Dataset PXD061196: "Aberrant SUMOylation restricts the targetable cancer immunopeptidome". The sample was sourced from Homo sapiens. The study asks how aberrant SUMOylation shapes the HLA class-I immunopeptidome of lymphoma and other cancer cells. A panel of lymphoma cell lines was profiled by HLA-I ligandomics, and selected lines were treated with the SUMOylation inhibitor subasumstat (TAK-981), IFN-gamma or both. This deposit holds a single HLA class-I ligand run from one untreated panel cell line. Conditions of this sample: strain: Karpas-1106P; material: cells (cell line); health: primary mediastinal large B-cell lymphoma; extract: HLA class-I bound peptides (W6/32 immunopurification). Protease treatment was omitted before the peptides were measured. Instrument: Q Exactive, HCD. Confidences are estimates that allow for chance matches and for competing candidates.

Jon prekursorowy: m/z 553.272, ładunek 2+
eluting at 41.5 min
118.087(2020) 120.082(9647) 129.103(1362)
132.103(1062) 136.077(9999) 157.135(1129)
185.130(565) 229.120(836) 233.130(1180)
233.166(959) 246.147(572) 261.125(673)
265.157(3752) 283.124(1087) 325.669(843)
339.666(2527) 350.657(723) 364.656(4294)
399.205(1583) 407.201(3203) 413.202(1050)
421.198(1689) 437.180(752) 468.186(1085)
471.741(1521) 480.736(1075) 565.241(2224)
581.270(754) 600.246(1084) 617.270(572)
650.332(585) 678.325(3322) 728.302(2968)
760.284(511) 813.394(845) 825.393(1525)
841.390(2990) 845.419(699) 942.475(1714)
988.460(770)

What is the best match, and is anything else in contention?
* YPDSHQLFV [firm]

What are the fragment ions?
118.087 y1, 120.082 immonium F, 136.077 immonium Y, 233.130 a2, 261.125 b2, 265.157 y2, 364.656 b6²⁺, 421.198 b7²⁺, 437.180 int. PDSH, 468.186 int. DSHQ, 471.741 y8²⁺, 565.241 int. PDSHQ, 600.246 b5, 678.325 int. PDSHQL, 728.302 b6, 813.394 a7, 841.390 b7, 845.419 y7, 942.475 y8, 988.460 b8

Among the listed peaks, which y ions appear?
y1, y2, y7 and y8.